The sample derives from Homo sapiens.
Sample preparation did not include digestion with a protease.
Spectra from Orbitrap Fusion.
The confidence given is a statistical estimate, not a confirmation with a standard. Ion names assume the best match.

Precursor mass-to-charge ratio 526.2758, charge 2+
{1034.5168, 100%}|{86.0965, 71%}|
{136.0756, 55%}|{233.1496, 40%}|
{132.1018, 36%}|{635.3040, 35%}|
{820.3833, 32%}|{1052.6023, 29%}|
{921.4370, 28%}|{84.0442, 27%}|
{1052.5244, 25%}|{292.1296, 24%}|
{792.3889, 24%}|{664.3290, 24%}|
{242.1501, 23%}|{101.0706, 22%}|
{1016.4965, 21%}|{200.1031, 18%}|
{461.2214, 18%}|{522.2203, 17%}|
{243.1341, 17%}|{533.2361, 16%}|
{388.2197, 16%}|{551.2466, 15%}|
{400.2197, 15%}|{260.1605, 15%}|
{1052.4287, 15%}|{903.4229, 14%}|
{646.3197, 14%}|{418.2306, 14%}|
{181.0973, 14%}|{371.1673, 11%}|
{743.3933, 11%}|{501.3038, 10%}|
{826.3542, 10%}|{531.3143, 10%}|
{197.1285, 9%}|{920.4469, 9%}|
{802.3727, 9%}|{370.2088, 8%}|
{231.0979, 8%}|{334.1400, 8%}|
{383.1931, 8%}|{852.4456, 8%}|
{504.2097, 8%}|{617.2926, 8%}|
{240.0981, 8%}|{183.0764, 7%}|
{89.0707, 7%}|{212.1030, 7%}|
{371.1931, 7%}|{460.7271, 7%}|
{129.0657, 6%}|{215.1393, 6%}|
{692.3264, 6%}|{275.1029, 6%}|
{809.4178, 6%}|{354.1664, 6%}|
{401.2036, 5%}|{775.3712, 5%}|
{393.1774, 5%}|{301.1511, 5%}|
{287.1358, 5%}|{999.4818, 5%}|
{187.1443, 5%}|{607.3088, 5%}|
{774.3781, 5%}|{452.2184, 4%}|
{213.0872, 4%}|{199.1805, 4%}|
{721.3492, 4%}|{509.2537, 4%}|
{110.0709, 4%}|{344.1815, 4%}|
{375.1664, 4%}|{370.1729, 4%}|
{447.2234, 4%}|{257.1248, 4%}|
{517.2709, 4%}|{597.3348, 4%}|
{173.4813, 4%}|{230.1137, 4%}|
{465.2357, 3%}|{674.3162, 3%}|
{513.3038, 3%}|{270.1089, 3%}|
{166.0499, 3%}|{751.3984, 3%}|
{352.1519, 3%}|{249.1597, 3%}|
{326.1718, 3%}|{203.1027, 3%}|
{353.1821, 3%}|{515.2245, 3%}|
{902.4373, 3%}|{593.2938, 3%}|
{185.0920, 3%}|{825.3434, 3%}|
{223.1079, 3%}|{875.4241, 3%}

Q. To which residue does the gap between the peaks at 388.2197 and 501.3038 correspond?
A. The separation is 113.0841, consistent with leucine or isoleucine (L/I) at residue mass 113.0841.

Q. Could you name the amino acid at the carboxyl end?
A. Leucine or isoleucine (L/I).

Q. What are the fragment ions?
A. [(132.1018, "y1"), (260.1605, "y2"), (388.2197, "y3"), (501.3038, "y4"), (751.3984, "y6"), (852.4456, "y7"), (200.1031, "b2"), (301.1511, "b3"), (551.2466, "b5"), (664.3290, "b6"), (792.3889, "b7"), (920.4469, "b8"), (242.1501, "y2-H2O"), (243.1341, "y2-NH3"), (370.2088, "y3-H2O"), (371.1931, "y3-NH3"), (183.0764, "b2-NH3"), (370.1729, "b4-H2O"), (533.2361, "b5-H2O"), (646.3197, "b6-H2O"), (774.3781, "b7-H2O"), (902.4373, "b8-H2O"), (903.4229, "b8-NH3"), (517.2709, "precursor-H2O^2+"), (334.1400, "int(TSY-H2O)"), (352.1519, "int(TSY)"), (465.2357, "int(TSYI)"), (84.0442, "Q-NH3 immonium"), (86.0965, "L/I immonium"), (101.0706, "Q immonium"), (136.0756, "Y immonium")]

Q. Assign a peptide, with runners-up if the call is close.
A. {"AQTSYIQQI": "almost certain"}
Likely also present: YQTEIGQTL, charge 2, m/z 526.77; its peaks: y2 233.1496, b2 292.1296, b3 393.1774, y4 418.2306, b4 522.2203, y5 531.3143, b5 635.3040, b6 692.3264, b7 820.3833, b8 921.4370